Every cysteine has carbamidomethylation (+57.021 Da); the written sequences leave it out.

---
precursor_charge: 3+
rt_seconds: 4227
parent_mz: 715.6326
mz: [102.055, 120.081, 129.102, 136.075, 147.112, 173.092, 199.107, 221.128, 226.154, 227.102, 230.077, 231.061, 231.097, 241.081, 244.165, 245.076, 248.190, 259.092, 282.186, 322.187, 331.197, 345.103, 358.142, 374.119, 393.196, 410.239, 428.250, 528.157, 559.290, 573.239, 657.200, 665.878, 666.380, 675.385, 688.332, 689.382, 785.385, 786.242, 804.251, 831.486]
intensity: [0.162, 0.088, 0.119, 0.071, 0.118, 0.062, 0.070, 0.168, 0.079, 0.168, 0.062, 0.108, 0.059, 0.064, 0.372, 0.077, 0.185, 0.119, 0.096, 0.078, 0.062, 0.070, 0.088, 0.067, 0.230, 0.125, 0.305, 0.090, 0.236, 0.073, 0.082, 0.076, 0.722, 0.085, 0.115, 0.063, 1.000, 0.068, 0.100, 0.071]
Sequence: EADDDEEVDDNIPEMPSPK (90%)
Elemental formula: C87H133N21O40S; Theoretical neutral mass: 2143.8739 Da; Matched intensity: 71%; Backbone bonds with an ion: 8 of 18; From protein: DNA (cytosine-5)-methyltransferase 1 (DNMT1, P26358); Protein positions: 698-716; Protein's organism: Homo sapiens; Neutral mass: 2143.876 Da; Residues whose order the peaks leave open: E1-E7, V8-I12
Peak assignments: 102.06 = a1, 129.10 = y1-H2O, 147.11 = y1, 173.09 = a2, 199.11 = internal-PE-CO, 226.15 = y2-H2O, 227.10 = internal-PE, 230.08 = internal-DN, 231.06 = internal-DD, 231.10 = internal-EE-CO, 241.08 = internal-EE-H2O, 244.17 = y2, 245.08 = internal-DE, 259.09 = internal-EE, 331.20 = y3, 345.10 = internal-DDN, 358.14 = internal-PEM, 374.12 = internal-DEE, 393.20 = y7²⁺, 410.24 = y4-H2O, 428.25 = y4, 528.16 = b5-H2O, 559.29 = y5, 657.20 = b6-H2O, 688.33 = y6, 785.39 = y7, 786.24 = b7-H2O, 804.25 = b7

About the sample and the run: Species of origin: Homo sapiens. The study maps site-specific nuclear protein phosphorylation in resting T lymphocytes and in T lymphocytes stimulated with IL-2 for five minutes. SILAC labelling mixes both states in every run, and phosphopeptides were enriched with TiO2. The experiment was done in three biological replicates, each fractionated into several runs. Sample details: material: T lymphocyte nuclei; extract: TiO2 phosphopeptide enrichment; silac mix: resting vs IL-2 stimulated 5 min. The digest was prepared with trypsin. The experiment used HCD for fragmentation.